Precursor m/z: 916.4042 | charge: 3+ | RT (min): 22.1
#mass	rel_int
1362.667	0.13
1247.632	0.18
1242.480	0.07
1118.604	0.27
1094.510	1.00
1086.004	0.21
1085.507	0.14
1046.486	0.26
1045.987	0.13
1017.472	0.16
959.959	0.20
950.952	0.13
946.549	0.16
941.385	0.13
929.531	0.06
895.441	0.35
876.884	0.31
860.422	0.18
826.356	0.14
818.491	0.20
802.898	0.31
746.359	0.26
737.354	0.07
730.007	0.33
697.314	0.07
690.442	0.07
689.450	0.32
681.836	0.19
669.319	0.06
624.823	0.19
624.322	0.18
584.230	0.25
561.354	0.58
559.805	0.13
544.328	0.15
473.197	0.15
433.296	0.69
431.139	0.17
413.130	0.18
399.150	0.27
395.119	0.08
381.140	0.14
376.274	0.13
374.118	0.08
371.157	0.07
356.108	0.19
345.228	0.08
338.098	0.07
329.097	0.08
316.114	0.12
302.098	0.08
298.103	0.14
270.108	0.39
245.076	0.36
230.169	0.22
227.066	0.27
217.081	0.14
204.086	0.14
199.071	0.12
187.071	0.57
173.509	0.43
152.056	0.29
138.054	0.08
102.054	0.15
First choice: EDEGEPGDEGQLEDEGSQEK(tmt)QGR (0.99)
Precursor mass error: -3.5 ppm | Bond coverage: 13 of 22 | Protein match: Transcription elongation factor A protein-like 3 (TCEAL3, Q969E4) | Precursor neutral mass: 2746.191 Da
Fragment matches: y18++ 1094.510; int EG 187.071; int PGD 270.108; b2 245.076; y14++ 895.441; y12++ 802.898; b2-H2O 227.066; int EPGD 399.150; y8 1118.604; y11++ 746.359; y17++ 13C 1046.486; int PGDEGQ 584.230; intact tag 230.169; y18-NH3++ 1086.004; y15++ 959.959; y10++ 681.836; y9++ 13C 624.823; b3-H2O 356.108; y9++ 624.322; b4-H2O 413.130; y9 1247.632; b4 431.139; y16++ 1017.472; a1 102.054; int EGE-H2O 298.103; y18-H2O++ 1085.507; a2 217.081; y10 1362.667; y15-H2O++ 950.952; y17++ 1045.987; y8++ 559.805; int EGE 316.114; b3 374.118; int DEG 302.098; y11-H2O++ 737.354

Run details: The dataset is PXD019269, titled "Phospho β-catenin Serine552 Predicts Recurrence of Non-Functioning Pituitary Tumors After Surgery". Species: Homo sapiens. Experimental condition: material: pituitary tumour tissue; clinical group: non-functioning pituitary tumour; extract: TiO2 phosphopeptide enrichment; tmt channels: non-invasive/non-recurrent (126), invasive (127, 129), recurrent (130); fraction: bRPLC fraction 5. Peptides were generated by digestion with trypsin. MS2 spectra: HCD, acquired on LTQ Orbitrap.